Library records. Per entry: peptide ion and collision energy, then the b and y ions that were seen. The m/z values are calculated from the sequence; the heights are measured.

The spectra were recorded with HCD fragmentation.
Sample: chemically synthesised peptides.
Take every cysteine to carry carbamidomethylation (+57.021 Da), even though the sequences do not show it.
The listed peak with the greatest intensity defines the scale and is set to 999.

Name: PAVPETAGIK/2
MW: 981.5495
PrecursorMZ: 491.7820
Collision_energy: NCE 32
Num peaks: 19
147.113 369 y_1
169.097 999 b_2
260.197 7 y_2
268.166 240 b_3
317.218 33 y_3
358.203 104 y_7^2
365.218 2 b_4
388.255 24 y_4
407.737 13 y_8^2
489.303 45 y_5
494.261 11 b_5
595.309 2 b_6
618.346 17 y_6
666.346 4 b_7
715.398 763 y_7
723.367 25 b_8
814.467 139 y_8
836.451 33 b_9
885.504 95 y_9

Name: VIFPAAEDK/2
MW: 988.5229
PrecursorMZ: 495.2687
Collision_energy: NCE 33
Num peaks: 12
147.113 50 y_1
213.160 582 b_2
262.140 145 y_2
315.658 447 y_6^2
360.228 12 b_3
389.193 101 y_7^2
391.182 86 y_3
462.219 254 y_4
533.257 236 y_5
630.309 999 y_6
777.378 842 y_7
890.462 52 y_8

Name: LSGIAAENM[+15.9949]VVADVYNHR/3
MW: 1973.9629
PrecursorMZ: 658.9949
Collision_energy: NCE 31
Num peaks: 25
175.119 966 y_1
201.123 999 b_2
258.145 378 b_3
312.178 102 y_2
371.229 48 b_4
426.221 21 y_3
437.712 36 y_7^2
442.266 45 b_5
487.246 103 y_8^2
513.303 328 b_6
589.284 192 y_4
642.346 15 b_7
688.353 219 y_5
756.389 23 b_8
802.878 210 y_14^2
803.379 469 y_6
859.420 74 y_15^2
874.417 666 y_7
887.931 60 y_16^2
903.424 51 b_9
931.447 152 y_17^2
973.485 819 y_8
1072.553 348 y_9
1462.674 16 y_12
1604.749 20 y_14

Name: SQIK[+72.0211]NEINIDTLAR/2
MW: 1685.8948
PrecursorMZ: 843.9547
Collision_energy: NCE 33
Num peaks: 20
175.119 230 y_1
216.098 956 b_2
246.156 67 y_2
329.182 233 b_3
359.240 57 y_3
460.288 312 y_4
529.298 86 b_4
575.315 209 y_5
643.341 19 b_5
679.867 21 y_11^2
688.399 120 y_6
736.409 95 y_12^2
772.384 56 b_6
802.442 503 y_7
885.468 13 b_7
915.526 500 y_8
1044.568 358 y_9
1158.611 999 y_10
1358.727 620 y_11
1471.812 243 y_12

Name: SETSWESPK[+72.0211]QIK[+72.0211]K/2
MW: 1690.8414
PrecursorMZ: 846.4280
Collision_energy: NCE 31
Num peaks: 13
147.113 370 y_1
217.082 864 b_2
318.130 208 b_3
347.229 489 y_2
405.162 430 b_4
443.274 68 y_6^2
460.313 198 y_3
588.372 104 y_4
885.540 995 y_6
972.572 999 y_7
1101.615 510 y_8
1287.694 203 y_9
1374.726 115 y_10